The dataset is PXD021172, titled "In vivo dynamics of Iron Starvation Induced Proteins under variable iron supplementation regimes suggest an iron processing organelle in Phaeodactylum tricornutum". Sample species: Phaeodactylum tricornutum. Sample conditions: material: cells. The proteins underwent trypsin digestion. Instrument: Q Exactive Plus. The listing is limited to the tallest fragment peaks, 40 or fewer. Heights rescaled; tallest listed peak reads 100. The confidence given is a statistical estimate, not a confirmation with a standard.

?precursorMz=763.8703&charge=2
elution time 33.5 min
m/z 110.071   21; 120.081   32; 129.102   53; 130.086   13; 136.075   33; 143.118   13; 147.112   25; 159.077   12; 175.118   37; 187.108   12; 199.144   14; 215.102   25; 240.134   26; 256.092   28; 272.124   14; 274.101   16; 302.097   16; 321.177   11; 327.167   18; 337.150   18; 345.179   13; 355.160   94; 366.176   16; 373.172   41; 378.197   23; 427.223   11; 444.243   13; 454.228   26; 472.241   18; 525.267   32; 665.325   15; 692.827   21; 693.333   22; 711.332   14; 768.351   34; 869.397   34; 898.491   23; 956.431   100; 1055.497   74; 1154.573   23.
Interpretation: VDGTVVSTGGEFGSSK (confidence 99%)
Modifications: none
Elemental formula: C64H103N17O26
Calculated mass: 1525.7260 Da
Precursor error: +0.0 ppm
Intensity explained: 73%
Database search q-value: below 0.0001
Source protein: Metalloprotease (SMP1, B7FUY6)
Taxon: Phaeodactylum tricornutum
Neutral mass: 1525.726 Da
Order not shown by the fragments: V1-D2, G10-E11
Annotated peaks: immonium F 120.081 | y1-H2O 129.102 | y1-NH3 130.086 | y1 147.112 | int. GT 159.077 | a2 187.108 | int. VV 199.144 | b2 215.102 | int. DGT-H2O 256.092 | b3 272.124 | int. DGT 274.101 | y3 321.177 | a4 345.179 | b4-H2O 355.160 | b4 373.172 | y4 378.197 | a5 444.243 | b5-H2O 454.228 | b5 472.241 | y5 525.267 | y7 711.332 | y8 768.351 | y9 869.397 | y10 956.431 | y11 1055.497 | y12 1154.573